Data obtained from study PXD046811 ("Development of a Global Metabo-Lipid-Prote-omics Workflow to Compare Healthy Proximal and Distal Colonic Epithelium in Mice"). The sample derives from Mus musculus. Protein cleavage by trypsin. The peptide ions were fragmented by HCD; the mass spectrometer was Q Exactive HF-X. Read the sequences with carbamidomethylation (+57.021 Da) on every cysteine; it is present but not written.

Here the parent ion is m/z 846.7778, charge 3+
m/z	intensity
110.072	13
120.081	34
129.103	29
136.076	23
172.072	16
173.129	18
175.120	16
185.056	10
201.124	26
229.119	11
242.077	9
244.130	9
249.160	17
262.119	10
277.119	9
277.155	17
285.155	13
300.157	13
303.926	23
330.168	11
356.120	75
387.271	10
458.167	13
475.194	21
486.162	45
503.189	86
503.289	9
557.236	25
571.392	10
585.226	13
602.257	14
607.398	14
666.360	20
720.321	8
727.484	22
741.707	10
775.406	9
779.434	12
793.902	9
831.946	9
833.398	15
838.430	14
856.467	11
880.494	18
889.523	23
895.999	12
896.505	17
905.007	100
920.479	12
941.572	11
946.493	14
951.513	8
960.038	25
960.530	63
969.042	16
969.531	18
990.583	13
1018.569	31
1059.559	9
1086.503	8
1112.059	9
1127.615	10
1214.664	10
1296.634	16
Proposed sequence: SN[Ammonia-loss]GNFVQPGDLVLSHTPGQPLHIK, 0.60 or SNGN[Ammonia-loss]FVQPGDLVLSHTPGQPLHIK, 0.10
Peak labels (first sequence):
110.072	13	Imm-H
120.081	34	Imm-F
129.103	29	y1-H2O+
136.076	23	unknown
172.072	16	internal GN
173.129	18	internal LS-CO
175.120	16	unknown
185.056	10	b2+
201.124	26	internal LS
229.119	11	internal DL
242.077	9	b3+
244.130	9	unknown
249.160	17	unknown
262.119	10	internal NF
277.119	9	unknown
277.155	17	unknown
285.155	13	unknown
300.157	13	unknown
303.926	23	unknown
330.168	11	unknown
356.120	75	b4+
387.271	10	unknown
458.167	13	unknown
475.194	21	a5+
486.162	45	b5-NH3+
503.189	86	b5+
503.289	9	unknown
557.236	25	unknown
571.392	10	unknown
585.226	13	b6-NH3+
602.257	14	b6+
607.398	14	y5+
666.360	20	unknown
720.321	8	unknown
727.484	22	unknown
741.707	10	unknown
775.406	9	unknown
779.434	12	unknown
793.902	9	unknown
831.946	9	unknown
833.398	15	unknown
838.430	14	unknown
856.467	11	y16++
880.494	18	unknown
889.523	23	y8+
895.999	12	y17-H2O++
896.505	17	y17-NH3++
905.007	100	y17++
920.479	12	unknown
941.572	11	unknown
946.493	14	unknown
951.513	8	unknown
960.038	25	y18-H2O++
960.530	63	y18-NH3++
969.042	16	y18++
969.531	18	unknown
990.583	13	y9+
1018.569	31	y19++
1059.559	9	unknown
1086.503	8	unknown
1112.059	9	unknown
1127.615	10	unknown
1214.664	10	y11+
1296.634	16	unknown